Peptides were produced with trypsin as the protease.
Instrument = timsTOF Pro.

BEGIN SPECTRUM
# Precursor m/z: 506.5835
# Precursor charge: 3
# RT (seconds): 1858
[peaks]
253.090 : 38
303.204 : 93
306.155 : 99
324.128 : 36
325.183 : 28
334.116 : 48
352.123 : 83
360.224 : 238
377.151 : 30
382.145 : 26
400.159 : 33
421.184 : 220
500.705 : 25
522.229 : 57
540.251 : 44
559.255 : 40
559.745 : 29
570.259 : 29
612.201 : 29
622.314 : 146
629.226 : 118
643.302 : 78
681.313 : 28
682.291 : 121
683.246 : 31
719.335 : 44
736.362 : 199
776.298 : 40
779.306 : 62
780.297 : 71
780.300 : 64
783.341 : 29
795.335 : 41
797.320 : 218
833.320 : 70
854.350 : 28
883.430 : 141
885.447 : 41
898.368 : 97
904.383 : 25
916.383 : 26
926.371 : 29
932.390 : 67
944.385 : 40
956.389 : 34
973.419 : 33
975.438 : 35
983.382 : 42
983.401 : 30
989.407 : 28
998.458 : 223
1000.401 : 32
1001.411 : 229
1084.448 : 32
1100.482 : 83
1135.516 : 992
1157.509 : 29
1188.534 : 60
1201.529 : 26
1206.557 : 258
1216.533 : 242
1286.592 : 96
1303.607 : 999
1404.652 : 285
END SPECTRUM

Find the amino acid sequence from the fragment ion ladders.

For the precursor at m/z 506.5835 in charge state 3+, the neutral mass is 1516.729 Da.

Start at 19.018 (water plus a proton) and follow the y series from the C-terminus:
y ion 303.204: +284.186 = a gap (could be K + R, in either order)
y ion 360.224: +57.020 = G
y ion 622.314: +262.090 = a gap (could be D + F, or M + M, in either order)
y ion 736.362: +114.048 = N
y ion 883.430: +147.068 = F
y ion 998.458: +115.028 = D
y ion 1135.516: +137.058 = H
y ion 1206.557: +71.041 = A
y ion 1303.607: +97.050 = P
y ion 1404.652: +101.045 = T
How far from the last y ion to MH+? 113.08 = L/I

Result: LTPAHDFN<gap 262.090>G<gap 284.186>, incomplete where a mass is shown. L stands for leucine or isoleucine, which have the same mass.

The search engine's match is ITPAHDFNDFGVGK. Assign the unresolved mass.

Gap 262.090 -> DF (262.095)
Gap 284.186 -> VGK (284.185)
The whole peptide comes to 1516.731 Da, against 1516.729 measured.

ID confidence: 99%
Peaks accounted for:
y3: 303.204
PAH internal: 306.155
AHD internal: 324.128
y4: 360.224
HDF internal: 400.159
PAHD internal: 421.184
y10-18^2: 559.255
y10-17^2: 559.745
y6: 622.314
y12-18^2: 643.302
PAHDFN internal: 682.291
y7-17: 719.335
y7: 736.362
y8: 883.430
y9: 998.458
y10: 1135.516
y11-18: 1188.534
y11: 1206.557
y12: 1303.607
y13: 1404.652